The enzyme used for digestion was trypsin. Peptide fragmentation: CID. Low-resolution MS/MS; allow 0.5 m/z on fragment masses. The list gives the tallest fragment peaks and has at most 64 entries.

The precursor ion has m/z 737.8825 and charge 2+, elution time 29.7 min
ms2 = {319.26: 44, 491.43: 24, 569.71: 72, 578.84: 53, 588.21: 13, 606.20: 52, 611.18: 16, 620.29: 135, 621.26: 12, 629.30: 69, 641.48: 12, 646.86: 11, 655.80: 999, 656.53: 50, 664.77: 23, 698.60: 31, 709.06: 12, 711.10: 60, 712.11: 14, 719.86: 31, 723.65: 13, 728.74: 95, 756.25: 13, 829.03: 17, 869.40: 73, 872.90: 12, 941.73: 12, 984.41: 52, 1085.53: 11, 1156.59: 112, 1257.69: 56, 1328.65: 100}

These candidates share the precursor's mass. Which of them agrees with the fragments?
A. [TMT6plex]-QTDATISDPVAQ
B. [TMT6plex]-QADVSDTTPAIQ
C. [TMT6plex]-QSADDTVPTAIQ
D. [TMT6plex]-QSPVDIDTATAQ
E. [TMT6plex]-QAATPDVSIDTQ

Answer: D ([TMT6plex]-QSPVDIDTATAQ). Looking at matched b and y ions, we get 2 for A, 1 for B, 1 for C, 12 for D and 2 for E.

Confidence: near certain, 99%
Assigned peaks:
1156.59,b9
1328.65,b11
728.74,precursor-H2O++
869.40,b6
1257.69,b10
984.41,b7
606.20,y6
319.26,y3
491.43,y5
1085.53,b8